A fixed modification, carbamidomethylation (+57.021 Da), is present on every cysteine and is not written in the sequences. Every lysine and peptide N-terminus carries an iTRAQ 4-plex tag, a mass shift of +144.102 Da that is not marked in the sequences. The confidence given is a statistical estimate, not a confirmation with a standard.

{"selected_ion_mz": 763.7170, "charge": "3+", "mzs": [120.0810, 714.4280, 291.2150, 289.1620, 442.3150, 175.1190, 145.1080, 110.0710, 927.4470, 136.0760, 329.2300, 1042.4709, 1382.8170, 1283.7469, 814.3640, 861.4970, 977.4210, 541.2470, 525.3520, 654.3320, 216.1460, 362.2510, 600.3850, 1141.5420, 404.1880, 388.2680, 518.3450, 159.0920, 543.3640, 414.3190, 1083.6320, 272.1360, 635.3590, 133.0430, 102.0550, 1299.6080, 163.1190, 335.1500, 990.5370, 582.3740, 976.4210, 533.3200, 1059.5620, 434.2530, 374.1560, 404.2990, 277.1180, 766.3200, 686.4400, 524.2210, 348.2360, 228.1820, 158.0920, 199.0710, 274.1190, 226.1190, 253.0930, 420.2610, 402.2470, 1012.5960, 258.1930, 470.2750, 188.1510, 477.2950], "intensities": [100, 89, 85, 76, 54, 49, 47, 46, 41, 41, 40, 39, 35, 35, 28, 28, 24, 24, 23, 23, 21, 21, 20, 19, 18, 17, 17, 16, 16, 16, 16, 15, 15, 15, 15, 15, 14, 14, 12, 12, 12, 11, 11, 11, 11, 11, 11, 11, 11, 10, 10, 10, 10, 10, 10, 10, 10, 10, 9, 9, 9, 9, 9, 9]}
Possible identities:
- ALLTGNFESAVDLCLHDNR [99%]
Mods: only the fixed ones
Formula: C95[13C]3H157N28[15N]O32S
Precursor error: -2.2 ppm
Share of listed intensity explained: 64%
Backbone bonds with an ion: 17 of 18
Protein match: Protein transport protein Sec31A (Sec31a, Q3UPL0)
Protein positions: 575-593
Protein's organism: Mus musculus
Observed mass: 2288.129 Da
Peak labels:
* 175.1190 = y1 +R
* 289.1620 = y2 +N
* 404.1880 = y3 +D
* 541.2470 = y4 +H
* 654.3320 = y5 +L
* 814.3640 = y6 +C
* 927.4470 = y7 +L
* 1042.4709 = y8 +D
* 1141.5420 = y9 +V
* 1299.6080 = y11 +SA
* 216.1460 = b1 +A
* 329.2300 = b2 +L
* 442.3150 = b3 +L
* 543.3640 = b4 +T
* 600.3850 = b5 +G
* 714.4280 = b6 +N
* 861.4970 = b7 +F
* 990.5370 = b8 +E
* 158.0920 = y1-NH3
* 272.1360 = y2-NH3
* 524.2210 = y4-NH3
* 525.3520 = b4-H2O
* 582.3740 = b5-H2O
* 1059.5620 = b9-H2O
* 188.1510 = a1
* 414.3190 = a3
* 253.0930 = int(HD)
* 277.1180 = int(FE)
* 102.0550 = immonium E
* 110.0710 = immonium H
* 120.0810 = immonium F
* 133.0430 = immonium C(cam)
* 145.1080 = tag ion

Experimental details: Sample from Mus musculus. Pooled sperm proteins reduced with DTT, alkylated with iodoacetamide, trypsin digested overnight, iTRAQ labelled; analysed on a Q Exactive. Conditions of this sample: material: sperm; itraq mix: Cmtm4 knockout and wild type. Digest: trypsin. Which instrument? Q Exactive.